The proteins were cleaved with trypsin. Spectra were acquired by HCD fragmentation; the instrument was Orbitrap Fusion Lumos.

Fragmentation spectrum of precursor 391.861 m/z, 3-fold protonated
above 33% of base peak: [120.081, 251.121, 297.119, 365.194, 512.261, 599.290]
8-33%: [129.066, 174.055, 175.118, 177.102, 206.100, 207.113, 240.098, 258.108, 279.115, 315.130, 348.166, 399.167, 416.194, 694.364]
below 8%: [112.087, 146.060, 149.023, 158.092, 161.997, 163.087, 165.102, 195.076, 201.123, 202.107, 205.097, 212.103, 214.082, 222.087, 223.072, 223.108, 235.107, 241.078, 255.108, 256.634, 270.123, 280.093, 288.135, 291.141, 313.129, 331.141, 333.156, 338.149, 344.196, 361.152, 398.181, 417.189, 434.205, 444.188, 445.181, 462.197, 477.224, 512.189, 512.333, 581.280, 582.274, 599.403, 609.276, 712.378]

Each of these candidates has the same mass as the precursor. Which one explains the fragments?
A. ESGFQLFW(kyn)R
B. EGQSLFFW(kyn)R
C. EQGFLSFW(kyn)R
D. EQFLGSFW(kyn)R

Option C.

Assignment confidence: highly likely
Annotated peaks:
* 175.12 = y1
* 365.19 = y2
* 512.26 = y3
* 256.63 = y3++
* 599.29 = y4
* 712.38 = y5
* 258.11 = b2
* 315.13 = b3
* 462.20 = b4
* 158.09 = y1-NH3
* 348.17 = y2-NH3
* 581.28 = y4-H2O
* 582.27 = y4-NH3
* 291.14 = y4-H2O++
* 694.36 = y5-H2O
* 240.10 = b2-H2O
* 241.08 = b2-NH3
* 297.12 = b3-H2O
* 444.19 = b4-H2O
* 434.21 = a4
* 177.10 = internal GF-CO
* 201.12 = internal LS
* 205.10 = internal GF
* 207.11 = internal SF-CO
* 235.11 = internal SF
* 333.16 = internal QGF
* 338.15 = internal FW(kyn)
* 112.09 = imm R-NH3
* 120.08 = imm F